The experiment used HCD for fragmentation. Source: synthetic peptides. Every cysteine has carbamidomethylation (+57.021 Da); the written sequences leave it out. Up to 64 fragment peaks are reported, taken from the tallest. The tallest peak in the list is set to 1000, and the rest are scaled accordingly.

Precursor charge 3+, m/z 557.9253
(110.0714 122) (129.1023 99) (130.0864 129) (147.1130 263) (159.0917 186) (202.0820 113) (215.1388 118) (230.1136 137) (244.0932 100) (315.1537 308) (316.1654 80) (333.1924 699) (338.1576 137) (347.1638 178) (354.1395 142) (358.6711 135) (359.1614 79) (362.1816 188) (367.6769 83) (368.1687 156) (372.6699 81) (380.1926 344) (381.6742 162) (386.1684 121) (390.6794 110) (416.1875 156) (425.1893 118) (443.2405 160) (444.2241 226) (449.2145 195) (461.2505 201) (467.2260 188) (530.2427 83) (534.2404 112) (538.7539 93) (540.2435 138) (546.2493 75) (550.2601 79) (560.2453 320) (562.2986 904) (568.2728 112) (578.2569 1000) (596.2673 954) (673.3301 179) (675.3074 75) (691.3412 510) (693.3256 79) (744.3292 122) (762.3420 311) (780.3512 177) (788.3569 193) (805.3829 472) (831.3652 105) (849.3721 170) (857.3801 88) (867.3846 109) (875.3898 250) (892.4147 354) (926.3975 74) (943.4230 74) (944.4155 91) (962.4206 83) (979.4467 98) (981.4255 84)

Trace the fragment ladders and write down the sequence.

With m/z 557.9253 and charge 3+, the precursor has a neutral mass of 1670.754 Da.

y series, C-terminal end first, starting from the mass of water plus a proton (19.018):
y1 147.1130: +128.0952 = K
y2 333.1924: +186.0794 = W
y3 461.2505: +128.0581 = Q
y4 562.2986: +101.0481 = T
y5 691.3412: +129.0426 = E
y6 805.3829: +114.0417 = N
y7 892.4147: +87.0318 = S
y8 979.4467: +87.0320 = S
From the last y ion up to MH+: 692.31 = an open gap

The b series is read from the N-terminus and starts from a proton (1.007):
b 380.1926: +379.1853 = an open gap
b 467.2260: +87.0334 = S
b 596.2673: +129.0413 = E
b 693.3256: +97.0583 = P
b 780.3512: +87.0256 = S
b 867.3846: +87.0334 = S
b 981.4255: +114.0409 = N

These steps get as far as {379.1853}SEPSSNETQWK, leaving the gaps open.

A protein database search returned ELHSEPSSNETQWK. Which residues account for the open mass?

The gap of 379.1853 is ELH, calculated 379.186.
Calculated mass 1670.754 Da; observed 1670.754 Da.

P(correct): 0.99
Explained peaks: 110.0714 imm(H) | 129.1023 y1-H2O | 130.0864 y1-NH3 | 147.1130 y1 | 159.0917 imm(W) | 202.0820 int SN | 215.1388 a2 | 230.1136 int TQ | 244.0932 int NE | 316.1654 y2-NH3 | 333.1924 y2 | 338.1576 b6-H2O++ | 347.1638 b6++ | 354.1395 int HSE | 362.1816 b3-H2O | 380.1926 b3 | 381.6742 b7-H2O++ | 386.1684 int PSSN | 390.6794 b7++ | 425.1893 b8-H2O++ | 443.2405 y3-H2O | 444.2241 y3-NH3 | 449.2145 b4-H2O | 461.2505 y3 | 467.2260 b4 | 530.2427 y9-NH3++ | 538.7539 y9++ | 562.2986 y4 | 568.2728 a5 | 578.2569 b5-H2O | 596.2673 b5 | 673.3301 y5-H2O | 675.3074 b6-H2O | 691.3412 y5 | 693.3256 b6 | 762.3420 b7-H2O | 780.3512 b7 | 788.3569 y6-NH3 | 805.3829 y6 | 849.3721 b8-H2O | 867.3846 b8 | 875.3898 y7-NH3 | 892.4147 y7 | 962.4206 y8-NH3 | 979.4467 y8 | 981.4255 b9